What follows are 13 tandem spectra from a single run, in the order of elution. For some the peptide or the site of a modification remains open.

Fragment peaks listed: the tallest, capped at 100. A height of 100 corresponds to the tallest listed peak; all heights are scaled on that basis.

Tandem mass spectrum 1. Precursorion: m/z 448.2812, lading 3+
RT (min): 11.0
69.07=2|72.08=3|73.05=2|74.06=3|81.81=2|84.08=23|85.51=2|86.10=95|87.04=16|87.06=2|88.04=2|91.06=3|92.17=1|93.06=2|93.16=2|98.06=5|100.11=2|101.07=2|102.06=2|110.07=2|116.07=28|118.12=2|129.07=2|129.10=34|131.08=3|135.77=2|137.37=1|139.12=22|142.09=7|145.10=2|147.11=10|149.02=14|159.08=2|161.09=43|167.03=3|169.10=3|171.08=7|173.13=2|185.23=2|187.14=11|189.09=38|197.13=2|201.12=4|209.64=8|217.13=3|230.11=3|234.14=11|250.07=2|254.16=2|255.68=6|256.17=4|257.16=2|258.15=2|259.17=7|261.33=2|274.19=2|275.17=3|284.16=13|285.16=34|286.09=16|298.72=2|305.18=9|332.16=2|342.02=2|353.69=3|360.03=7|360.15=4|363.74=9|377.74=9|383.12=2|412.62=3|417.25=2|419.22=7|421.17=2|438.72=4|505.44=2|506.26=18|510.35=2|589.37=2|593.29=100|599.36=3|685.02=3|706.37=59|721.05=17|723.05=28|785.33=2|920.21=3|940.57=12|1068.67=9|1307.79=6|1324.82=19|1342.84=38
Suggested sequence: PRKKPFSVKQK
Reliability: 0.90
Formula: C62H107N19O14
Mass error: -2.0 ppm
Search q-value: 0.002
Protein match: Guanine nucleotide-binding protein-like 1 (GNL1, P36915)
Matched peaks: 147.11 is y1, 74.06 is y1 2+, 275.17 is y2, 589.37 is y5, 417.25 is y7 2+, 254.16 is b2, 510.35 is b4, 255.68 is b4 2+, 377.74 is b6 2+, 940.57 is b8, 1068.67 is b9, 129.10 is y1-H2O, 257.16 is y2-H2O, 258.15 is y2-NH3, 1342.84 is p, 72.08 is V immonium, 84.08 is K-NH3 immonium, 101.07 is Q immonium
Probably mixed in: STISSNASK [z=2] - 189.09 is b2, 234.14 is y2, 305.18 is y3, 419.22 is y4, 506.26 is y5, 593.29 is y6, 706.37 is y7

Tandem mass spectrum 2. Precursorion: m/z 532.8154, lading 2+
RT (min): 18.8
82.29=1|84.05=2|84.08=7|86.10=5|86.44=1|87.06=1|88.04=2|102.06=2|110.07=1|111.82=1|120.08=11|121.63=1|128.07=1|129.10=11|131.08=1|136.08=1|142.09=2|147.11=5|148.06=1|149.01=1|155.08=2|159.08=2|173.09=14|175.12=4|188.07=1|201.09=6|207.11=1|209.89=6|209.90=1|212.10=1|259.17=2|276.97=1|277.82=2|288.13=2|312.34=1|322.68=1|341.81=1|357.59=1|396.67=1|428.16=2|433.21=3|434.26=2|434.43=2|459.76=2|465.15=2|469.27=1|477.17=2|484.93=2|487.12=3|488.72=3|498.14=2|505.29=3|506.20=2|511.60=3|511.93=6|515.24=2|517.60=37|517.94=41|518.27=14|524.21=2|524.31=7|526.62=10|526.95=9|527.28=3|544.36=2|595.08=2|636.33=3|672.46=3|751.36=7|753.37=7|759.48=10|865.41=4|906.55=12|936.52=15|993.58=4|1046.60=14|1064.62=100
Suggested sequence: ASFSKRIQK
Reliability: 0.90
Formula: C47H81N15O13
Mass error: +2.3 ppm
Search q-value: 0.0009
Protein match: Histone deacetylase complex subunit SAP30 (SAP30, O75446)
Matched peaks: 147.11 is y1, 544.36 is y4, 672.46 is y5, 759.48 is y6, 906.55 is y7, 993.58 is y8, 159.08 is b2, 459.76 is b8 2+, 129.10 is y1-H2O, 288.13 is b3-H2O, 131.08 is a2, 524.31 is p-NH3 2+, 1064.62 is p, 84.05 is Q-NH3 immonium, 84.08 is K-NH3 immonium, 86.10 is L/I immonium, 120.08 is F immonium

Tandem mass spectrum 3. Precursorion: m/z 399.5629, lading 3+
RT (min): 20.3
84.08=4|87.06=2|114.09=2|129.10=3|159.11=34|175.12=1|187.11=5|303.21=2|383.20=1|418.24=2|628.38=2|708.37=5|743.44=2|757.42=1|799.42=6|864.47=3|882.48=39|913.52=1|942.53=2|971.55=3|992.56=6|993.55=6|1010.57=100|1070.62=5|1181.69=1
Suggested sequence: SVPREPIDRK
Reliability: 0.99
Formula: C51H89N17O16
Mass error: -0.4 ppm
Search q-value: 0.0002
Protein match: Peroxynitrite isomerase THAP4 (THAP4, Q8WY91)
Matched peaks: 303.21 is y2, 418.24 is y3, 628.38 is y5, 757.42 is y6, 913.52 is y7, 1010.57 is y8, 187.11 is b2, 129.10 is y1-H2O, 992.56 is y8-H2O, 993.55 is y8-NH3, 159.11 is a2, 383.20 is PRE internal, 708.37 is PREPID internal, 84.08 is K-NH3 immonium

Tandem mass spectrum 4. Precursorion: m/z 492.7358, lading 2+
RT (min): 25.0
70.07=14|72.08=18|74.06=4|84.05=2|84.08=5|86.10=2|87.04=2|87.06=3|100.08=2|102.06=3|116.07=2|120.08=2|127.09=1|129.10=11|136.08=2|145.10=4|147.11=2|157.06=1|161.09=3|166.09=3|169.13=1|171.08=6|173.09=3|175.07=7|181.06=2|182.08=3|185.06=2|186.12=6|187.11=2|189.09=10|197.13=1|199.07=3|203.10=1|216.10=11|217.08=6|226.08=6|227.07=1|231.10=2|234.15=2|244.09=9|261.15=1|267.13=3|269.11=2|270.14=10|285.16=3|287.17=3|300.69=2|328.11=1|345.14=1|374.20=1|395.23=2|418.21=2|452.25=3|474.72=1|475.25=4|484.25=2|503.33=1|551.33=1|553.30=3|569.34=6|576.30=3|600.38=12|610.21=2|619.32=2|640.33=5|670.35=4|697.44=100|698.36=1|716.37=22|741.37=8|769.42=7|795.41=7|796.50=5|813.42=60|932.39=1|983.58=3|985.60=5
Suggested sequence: NETSTGKTF
Reliability: 0.90
Formula: C41H65N11O17
Mass error: +1.1 ppm
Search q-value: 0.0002
Protein match: Ubiquitin carboxyl-terminal hydrolase 24 (USP24, Q9UPU5)
Matched peaks: 166.09 is y1, 267.13 is y2, 395.23 is y3, 452.25 is y4, 553.30 is y5, 640.33 is y6, 741.37 is y7, 244.09 is b2, 345.14 is b3, 226.08 is b2-H2O, 227.07 is b2-NH3, 328.11 is b3-NH3, 87.06 is a1, 216.10 is a2, 74.06 is T immonium, 84.05 is E-H2O immonium, 84.08 is K-NH3 immonium, 102.06 is E immonium, 120.08 is F immonium

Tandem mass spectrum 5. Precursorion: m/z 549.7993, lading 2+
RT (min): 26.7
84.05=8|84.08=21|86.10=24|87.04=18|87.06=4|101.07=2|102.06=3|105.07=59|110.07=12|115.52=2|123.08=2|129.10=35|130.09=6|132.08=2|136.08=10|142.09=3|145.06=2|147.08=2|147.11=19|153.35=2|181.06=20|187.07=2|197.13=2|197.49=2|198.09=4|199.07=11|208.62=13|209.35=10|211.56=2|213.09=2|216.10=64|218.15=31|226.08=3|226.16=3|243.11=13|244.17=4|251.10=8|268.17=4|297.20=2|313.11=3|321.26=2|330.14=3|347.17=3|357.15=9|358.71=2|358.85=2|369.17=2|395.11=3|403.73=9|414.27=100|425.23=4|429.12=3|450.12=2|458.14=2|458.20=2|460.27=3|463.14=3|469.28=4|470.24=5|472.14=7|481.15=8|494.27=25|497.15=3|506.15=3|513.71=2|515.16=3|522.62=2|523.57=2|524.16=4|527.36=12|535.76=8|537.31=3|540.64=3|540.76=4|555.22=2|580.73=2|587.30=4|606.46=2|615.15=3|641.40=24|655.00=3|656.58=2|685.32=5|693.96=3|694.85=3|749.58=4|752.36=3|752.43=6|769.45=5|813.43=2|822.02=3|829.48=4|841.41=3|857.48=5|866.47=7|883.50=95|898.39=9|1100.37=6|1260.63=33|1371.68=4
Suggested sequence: SQNQNLPVAK
Reliability: 0.99
Formula: C46H79N15O16
Mass error: +1.0 ppm
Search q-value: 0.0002
Protein match: Phosphatidylinositol-binding clathrin assembly protein (PICALM, Q13492)
Matched peaks: 147.11 is y1, 218.15 is y2, 414.27 is y4, 527.36 is y5, 641.40 is y6, 769.45 is y7, 883.50 is y8, 216.10 is b2, 330.14 is b3, 458.20 is b4, 685.32 is b6, 129.10 is y1-H2O, 130.09 is y1-NH3, 752.43 is y7-NH3, 866.47 is y8-NH3, 198.09 is b2-H2O, 199.07 is b2-NH3, 313.11 is b3-NH3, 555.22 is b5-NH3, 197.13 is PV internal, 243.11 is QN internal, 268.17 is PVA internal, 357.15 is NQN internal, 470.24 is NQNL internal, 84.05 is Q-NH3 immonium, 84.08 is K-NH3 immonium, 86.10 is L/I immonium, 87.06 is N immonium, 101.07 is Q immonium

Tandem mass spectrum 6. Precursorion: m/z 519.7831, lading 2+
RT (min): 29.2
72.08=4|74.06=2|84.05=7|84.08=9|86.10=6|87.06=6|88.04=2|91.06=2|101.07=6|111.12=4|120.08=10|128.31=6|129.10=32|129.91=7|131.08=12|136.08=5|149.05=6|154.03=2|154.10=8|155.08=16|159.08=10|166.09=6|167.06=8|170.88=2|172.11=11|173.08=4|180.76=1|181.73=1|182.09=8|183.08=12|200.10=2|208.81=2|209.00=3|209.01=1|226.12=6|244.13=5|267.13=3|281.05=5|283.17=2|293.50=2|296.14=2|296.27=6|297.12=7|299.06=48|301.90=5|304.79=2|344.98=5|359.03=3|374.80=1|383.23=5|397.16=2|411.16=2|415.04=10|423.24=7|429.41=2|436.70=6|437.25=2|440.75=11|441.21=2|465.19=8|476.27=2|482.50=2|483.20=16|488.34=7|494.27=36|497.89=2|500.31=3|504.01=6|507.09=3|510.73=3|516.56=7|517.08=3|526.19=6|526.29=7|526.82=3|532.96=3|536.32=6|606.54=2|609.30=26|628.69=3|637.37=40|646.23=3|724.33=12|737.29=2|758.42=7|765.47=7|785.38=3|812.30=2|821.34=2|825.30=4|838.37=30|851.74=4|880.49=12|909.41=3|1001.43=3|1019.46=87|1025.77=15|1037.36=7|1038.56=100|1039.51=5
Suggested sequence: SADKTVRVY
Reliability: 0.90
Formula: C45H75N13O15
Mass error: +1.0 ppm
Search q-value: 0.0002
Protein match: Zinc finger protein 106 (ZNF106, Q9H2Y7)
Matched peaks: 437.25 is y3, 536.32 is y4, 637.37 is y5, 765.47 is y6, 383.23 is y6 2+, 880.49 is y7, 440.75 is y7 2+, 476.27 is y8 2+, 159.08 is b2, 758.42 is b7, 131.08 is a2, 1038.56 is p, 72.08 is V immonium, 74.06 is T immonium, 84.08 is K-NH3 immonium, 88.04 is D immonium, 136.08 is Y immonium
Probably mixed in: QANDDARTF [z=2] - 166.09 is y1, 200.10 is b2, 267.13 is y2, 423.24 is y3, 494.27 is y4, 609.30 is y5, 724.33 is y6, 838.37 is y7, 909.41 is y8

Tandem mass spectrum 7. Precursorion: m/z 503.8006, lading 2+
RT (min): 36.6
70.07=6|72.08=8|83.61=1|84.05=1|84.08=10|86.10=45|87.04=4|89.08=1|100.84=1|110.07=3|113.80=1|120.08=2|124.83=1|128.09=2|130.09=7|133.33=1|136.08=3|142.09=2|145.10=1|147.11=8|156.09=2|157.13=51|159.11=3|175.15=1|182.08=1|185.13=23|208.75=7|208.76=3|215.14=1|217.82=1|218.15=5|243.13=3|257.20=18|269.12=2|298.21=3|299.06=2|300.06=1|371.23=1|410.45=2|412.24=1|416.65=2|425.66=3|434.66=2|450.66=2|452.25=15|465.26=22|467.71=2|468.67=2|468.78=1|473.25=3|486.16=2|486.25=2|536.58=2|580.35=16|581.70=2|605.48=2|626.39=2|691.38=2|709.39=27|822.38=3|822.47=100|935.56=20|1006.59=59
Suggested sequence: ALLEKAYAK
Reliability: 0.99
Formula: C47H79N11O13
Mass error: +0.8 ppm
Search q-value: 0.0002
Matched peaks: 147.11 is y1, 218.15 is y2, 452.25 is y4, 580.35 is y5, 709.39 is y6, 822.47 is y7, 935.56 is y8, 185.13 is b2, 298.21 is b3, 626.39 is b6, 130.09 is y1-NH3, 691.38 is y6-H2O, 157.13 is a2, 1006.59 is p, 215.14 is LE-CO internal, 243.13 is LE internal, 84.05 is E-H2O immonium, 84.08 is K-NH3 immonium, 86.10 is L/I immonium, 136.08 is Y immonium

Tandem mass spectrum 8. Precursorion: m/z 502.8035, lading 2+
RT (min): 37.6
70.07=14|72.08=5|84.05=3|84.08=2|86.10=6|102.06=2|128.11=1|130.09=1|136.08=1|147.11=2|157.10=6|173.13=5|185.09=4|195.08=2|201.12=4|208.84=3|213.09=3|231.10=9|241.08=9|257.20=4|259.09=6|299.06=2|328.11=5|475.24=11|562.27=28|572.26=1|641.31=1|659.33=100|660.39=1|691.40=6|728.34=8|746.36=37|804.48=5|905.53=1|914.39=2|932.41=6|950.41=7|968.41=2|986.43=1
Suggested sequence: VTISSIEKK
Reliability: 0.55
Also possible: ISITDLSKK, probability 0.25; TVLSSLKEK, probability 0.10
Matched peaks (best match): 147.11 is y1, 691.40 is y6, 804.48 is y7, 905.53 is y8, 201.12 is b2, 130.09 is y1-NH3, 257.20 is y2-H2O, 173.13 is a2, 72.08 is V immonium, 84.05 is E-H2O immonium, 84.08 is K-NH3 immonium, 86.10 is L/I immonium, 102.06 is E immonium

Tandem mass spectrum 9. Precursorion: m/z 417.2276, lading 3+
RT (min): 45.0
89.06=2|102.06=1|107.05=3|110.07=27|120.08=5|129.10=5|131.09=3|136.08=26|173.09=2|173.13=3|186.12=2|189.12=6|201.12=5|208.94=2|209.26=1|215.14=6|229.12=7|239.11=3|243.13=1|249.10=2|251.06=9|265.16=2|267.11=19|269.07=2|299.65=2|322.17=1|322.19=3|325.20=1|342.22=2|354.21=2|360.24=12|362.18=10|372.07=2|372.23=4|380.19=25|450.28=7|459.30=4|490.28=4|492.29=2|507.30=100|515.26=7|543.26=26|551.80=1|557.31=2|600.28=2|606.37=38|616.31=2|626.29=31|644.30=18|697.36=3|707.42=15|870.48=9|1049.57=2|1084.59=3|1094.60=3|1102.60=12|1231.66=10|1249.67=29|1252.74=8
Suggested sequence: HEIYTVGKRF
Reliability: 0.99
Formula: C58H88N16O15
Mass error: -0.4 ppm
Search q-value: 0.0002
Protein match: Large ribosomal subunit protein uL30 (RPL7, P18124)
Matched peaks: 322.19 is y2, 450.28 is y3, 507.30 is y4, 606.37 is y5, 707.42 is y6, 354.21 is y6 2+, 870.48 is y7, 492.29 is y8 2+, 267.11 is b2, 380.19 is b3, 543.26 is b4, 644.30 is b5, 1084.59 is b9, 490.28 is y4-NH3, 1094.60 is y9-H2O, 249.10 is b2-H2O, 362.18 is b3-H2O, 626.29 is b5-H2O, 239.11 is a2, 515.26 is a4, 616.31 is a5, 1249.67 is p, 173.13 is TV-CO internal, 186.12 is GK internal, 201.12 is TV internal, 215.14 is EI-CO internal, 243.13 is EI internal, 342.22 is GKR internal, 102.06 is E immonium, 110.07 is H immonium, 120.08 is F immonium, 136.08 is Y immonium

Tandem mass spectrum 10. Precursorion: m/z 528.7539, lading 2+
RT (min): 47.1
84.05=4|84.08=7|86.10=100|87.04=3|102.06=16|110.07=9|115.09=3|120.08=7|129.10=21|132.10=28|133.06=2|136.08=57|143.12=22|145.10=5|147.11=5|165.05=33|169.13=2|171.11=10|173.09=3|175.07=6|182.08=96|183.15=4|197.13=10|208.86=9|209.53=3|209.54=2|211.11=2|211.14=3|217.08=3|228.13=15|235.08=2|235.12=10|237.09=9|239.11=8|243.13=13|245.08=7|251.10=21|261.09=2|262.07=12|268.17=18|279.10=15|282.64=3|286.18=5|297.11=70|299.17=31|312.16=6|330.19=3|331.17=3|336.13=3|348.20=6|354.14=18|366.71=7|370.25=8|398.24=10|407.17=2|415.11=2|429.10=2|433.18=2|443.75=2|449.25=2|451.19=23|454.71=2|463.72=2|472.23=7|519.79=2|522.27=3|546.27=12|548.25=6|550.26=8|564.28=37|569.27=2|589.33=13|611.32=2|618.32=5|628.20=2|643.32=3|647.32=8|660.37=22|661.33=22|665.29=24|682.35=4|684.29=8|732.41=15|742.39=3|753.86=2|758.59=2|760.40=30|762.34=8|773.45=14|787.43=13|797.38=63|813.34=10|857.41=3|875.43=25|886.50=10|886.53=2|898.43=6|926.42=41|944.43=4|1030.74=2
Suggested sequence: IPHTDPVDY
Reliability: 0.99
Formula: C48H69N11O16
Mass error: +0.8 ppm
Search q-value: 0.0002
Protein match: Non-structural maintenance of chromosomes element 3 homolog (NSMCE3, Q96MG7)
Matched peaks: 182.08 is y1, 297.11 is y2, 211.14 is b2, 348.20 is b3, 449.25 is b4, 564.28 is b5, 282.64 is b5 2+, 661.33 is b6, 331.17 is b6 2+, 760.40 is b7, 875.43 is b8, 279.10 is y2-H2O, 330.19 is b3-H2O, 546.27 is b5-H2O, 643.32 is b6-H2O, 742.39 is b7-H2O, 857.41 is b8-H2O, 183.15 is a2, 732.41 is a7, 312.16 is DPV internal, 336.13 is HTD-H2O internal, 354.14 is HTD internal, 451.19 is PHTD internal, 548.25 is PHTDP internal, 647.32 is PHTDPV internal, 86.10 is L/I immonium, 110.07 is H immonium, 136.08 is Y immonium

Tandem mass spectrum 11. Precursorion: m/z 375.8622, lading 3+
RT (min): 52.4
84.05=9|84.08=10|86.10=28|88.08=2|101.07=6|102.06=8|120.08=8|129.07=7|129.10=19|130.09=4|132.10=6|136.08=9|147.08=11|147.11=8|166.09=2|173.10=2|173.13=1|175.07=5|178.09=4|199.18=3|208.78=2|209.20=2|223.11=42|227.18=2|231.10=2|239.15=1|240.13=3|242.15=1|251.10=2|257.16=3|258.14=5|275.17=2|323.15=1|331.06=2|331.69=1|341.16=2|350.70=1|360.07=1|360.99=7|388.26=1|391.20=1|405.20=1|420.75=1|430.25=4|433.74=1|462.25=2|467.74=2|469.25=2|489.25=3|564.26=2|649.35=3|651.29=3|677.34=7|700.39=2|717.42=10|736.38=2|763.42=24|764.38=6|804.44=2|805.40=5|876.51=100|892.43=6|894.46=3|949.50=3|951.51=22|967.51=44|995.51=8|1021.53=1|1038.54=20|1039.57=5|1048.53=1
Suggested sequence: SSFREMLQK
Reliability: 0.99
Formula: C48H80N14O15S
Mass error: -0.1 ppm
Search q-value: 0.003
Protein match: Protein S100-A16 (S100A16, Q96FQ6)
Matched peaks: 147.11 is y1, 275.17 is y2, 388.26 is y3, 804.44 is y6, 951.51 is y7, 1038.54 is y8, 175.07 is b2, 129.10 is y1-H2O, 130.09 is y1-NH3, 257.16 is y2-H2O, 258.14 is y2-NH3, 467.74 is y7-NH3 2+, 147.08 is a2, 564.26 is FREM internal, 84.05 is E-H2O immonium, 84.08 is K-NH3 immonium, 86.10 is L/I immonium, 101.07 is Q immonium, 102.06 is E immonium, 120.08 is F immonium

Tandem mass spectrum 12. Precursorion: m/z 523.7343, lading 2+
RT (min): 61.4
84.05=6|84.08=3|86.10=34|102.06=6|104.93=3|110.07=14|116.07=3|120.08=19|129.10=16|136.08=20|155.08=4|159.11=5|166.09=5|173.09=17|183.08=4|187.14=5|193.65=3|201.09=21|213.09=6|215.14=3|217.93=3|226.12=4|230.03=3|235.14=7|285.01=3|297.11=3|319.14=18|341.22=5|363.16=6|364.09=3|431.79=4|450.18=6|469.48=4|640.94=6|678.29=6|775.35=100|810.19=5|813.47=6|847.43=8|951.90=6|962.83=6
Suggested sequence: EAAPDIMHY
Reliability: 0.98
Formula: C46H67N11O15S
Mass error: +0.2 ppm
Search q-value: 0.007
Protein match: Protein GREB1 (GREB1, Q4ZG55)
Matched peaks: 319.14 is y2, 450.18 is y3, 678.29 is y5, 775.35 is y6, 201.09 is b2, 183.08 is b2-H2O, 102.06 is a1, 173.09 is a2, 213.09 is PD internal, 84.05 is E-H2O immonium, 86.10 is L/I immonium, 110.07 is H immonium, 136.08 is Y immonium

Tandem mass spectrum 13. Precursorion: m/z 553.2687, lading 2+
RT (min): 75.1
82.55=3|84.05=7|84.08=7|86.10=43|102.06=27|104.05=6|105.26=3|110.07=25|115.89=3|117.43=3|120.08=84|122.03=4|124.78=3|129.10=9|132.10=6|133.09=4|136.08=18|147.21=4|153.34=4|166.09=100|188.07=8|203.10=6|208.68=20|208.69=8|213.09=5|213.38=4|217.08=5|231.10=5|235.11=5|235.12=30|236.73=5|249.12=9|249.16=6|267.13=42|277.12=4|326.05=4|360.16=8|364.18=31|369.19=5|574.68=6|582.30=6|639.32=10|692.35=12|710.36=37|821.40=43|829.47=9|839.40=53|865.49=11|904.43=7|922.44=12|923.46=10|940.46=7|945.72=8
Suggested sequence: HPFLSGAETF
Reliability: 0.99
Formula: C52H72N12O15
Mass error: -1.1 ppm
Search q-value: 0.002
Protein match: TOX high mobility group box family member 4 (TOX4, O94842)
Matched peaks: 166.09 is y1, 267.13 is y2, 235.12 is b2, 582.30 is b5, 639.32 is b6, 710.36 is b7, 839.40 is b8, 940.46 is b9, 249.12 is y2-H2O, 364.18 is b3-H2O, 692.35 is b7-H2O, 821.40 is b8-H2O, 922.44 is b9-H2O, 203.10 is ET-CO internal, 213.09 is ET-H2O internal, 231.10 is ET internal, 84.05 is E-H2O immonium, 86.10 is L/I immonium, 102.06 is E immonium, 110.07 is H immonium, 120.08 is F immonium

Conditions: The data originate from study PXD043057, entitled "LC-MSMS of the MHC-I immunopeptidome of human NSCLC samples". This sample is of Homo sapiens origin. Recorded for this sample: material: lung tumor tissue; clinical group: non-small cell lung carcinoma; extract: MHC class I immunoprecipitation (W6/32), eluted peptides. Was there a digestion step? No, the peptides were measured without protease treatment. Acquisition instrument: orbitrap.